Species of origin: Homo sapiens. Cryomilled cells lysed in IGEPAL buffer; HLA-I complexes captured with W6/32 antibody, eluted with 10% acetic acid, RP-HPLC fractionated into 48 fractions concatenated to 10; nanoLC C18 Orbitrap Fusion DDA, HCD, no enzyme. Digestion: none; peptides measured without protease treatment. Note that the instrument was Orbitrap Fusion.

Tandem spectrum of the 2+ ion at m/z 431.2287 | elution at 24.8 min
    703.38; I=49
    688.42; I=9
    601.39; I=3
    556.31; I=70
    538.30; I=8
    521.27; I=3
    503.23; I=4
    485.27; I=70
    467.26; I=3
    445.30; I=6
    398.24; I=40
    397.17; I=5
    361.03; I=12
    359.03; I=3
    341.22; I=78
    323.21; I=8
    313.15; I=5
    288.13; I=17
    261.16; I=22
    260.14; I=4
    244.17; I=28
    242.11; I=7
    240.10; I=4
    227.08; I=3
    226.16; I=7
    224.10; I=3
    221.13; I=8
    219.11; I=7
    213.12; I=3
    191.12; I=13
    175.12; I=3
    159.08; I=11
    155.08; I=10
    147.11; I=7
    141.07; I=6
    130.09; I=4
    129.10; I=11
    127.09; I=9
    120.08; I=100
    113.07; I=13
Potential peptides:
* GTFASGPPK [0.99]
PTMs: none; Molecular formula: C39H60N10O12; From protein: ADP-ribosylation factor GTPase-activating protein 2 (ARFGAP2, Q8N6H7); Species: Homo sapiens
Annotated peaks:
    703.38; I=49 <y7>
    688.42; I=9 <none>
    601.39; I=3 <none>
    556.31; I=70 <y6>
    538.30; I=8 <y6-H2O>
    521.27; I=3 <none>
    503.23; I=4 <b6-H2O>
    485.27; I=70 <y5>
    467.26; I=3 <y5-H2O>
    445.30; I=6 <none>
    398.24; I=40 <y4>
    397.17; I=5 <none>
    361.03; I=12 <none>
    359.03; I=3 <none>
    341.22; I=78 <y3>
    323.21; I=8 <y3-H2O>
    313.15; I=5 <internal-ASGP>
    288.13; I=17 <b3-H2O>
    261.16; I=22 <none>
    260.14; I=4 <none>
    244.17; I=28 <y2>
    242.11; I=7 <internal-SGP>
    240.10; I=4 <none>
    227.08; I=3 <none>
    226.16; I=7 <y2-H2O>
    224.10; I=3 <internal-SGP-H2O>
    221.13; I=8 <none>
    219.11; I=7 <internal-FA>
    213.12; I=3 <none>
    191.12; I=13 <internal-FA-CO>
    175.12; I=3 <none>
    159.08; I=11 <b2>
    155.08; I=10 <internal-GP>
    147.11; I=7 <y1>
    141.07; I=6 <b2-H2O>
    130.09; I=4 <y1-NH3>
    129.10; I=11 <y1-H2O>
    127.09; I=9 <internal-GP-CO>
    120.08; I=100 <imm. F>
    113.07; I=13 <none>